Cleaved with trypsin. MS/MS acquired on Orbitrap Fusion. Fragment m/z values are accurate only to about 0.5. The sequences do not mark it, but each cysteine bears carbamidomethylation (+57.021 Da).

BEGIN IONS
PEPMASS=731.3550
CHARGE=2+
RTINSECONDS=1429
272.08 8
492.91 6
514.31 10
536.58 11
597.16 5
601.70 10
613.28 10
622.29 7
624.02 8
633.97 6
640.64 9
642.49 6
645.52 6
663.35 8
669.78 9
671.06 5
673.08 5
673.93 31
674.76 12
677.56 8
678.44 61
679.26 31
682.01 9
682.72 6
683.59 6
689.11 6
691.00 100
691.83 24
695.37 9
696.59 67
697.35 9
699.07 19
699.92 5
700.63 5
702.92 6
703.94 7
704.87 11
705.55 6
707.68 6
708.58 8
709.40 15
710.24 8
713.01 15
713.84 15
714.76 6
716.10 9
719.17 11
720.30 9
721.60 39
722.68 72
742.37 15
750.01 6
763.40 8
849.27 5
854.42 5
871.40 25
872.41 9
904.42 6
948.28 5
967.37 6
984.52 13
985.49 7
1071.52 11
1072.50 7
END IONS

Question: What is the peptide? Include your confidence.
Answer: DGSMSLEEVNKPR (99%)

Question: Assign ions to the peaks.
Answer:
- y2, 272.08
- y4, 514.31
- y5, 613.28
- y6, 742.37
- y7, 871.40
- y8, 984.52
- y8++, 492.91
- y9, 1071.52
- y10++, 601.70
- y11++, 645.52
- y12++, 673.93
- b8, 849.27
- b9, 948.28
- y7-NH3, 854.42
- precursor-H2O++, 722.68
- y7 isotope, 872.41
- y8 isotope, 985.49
- y9 isotope, 1072.50

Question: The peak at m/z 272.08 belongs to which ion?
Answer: The peak at m/z 272.08 is assigned to y2, which represents the last 2 residues (PR), charge 1+.

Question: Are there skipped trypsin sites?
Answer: The peptide contains none.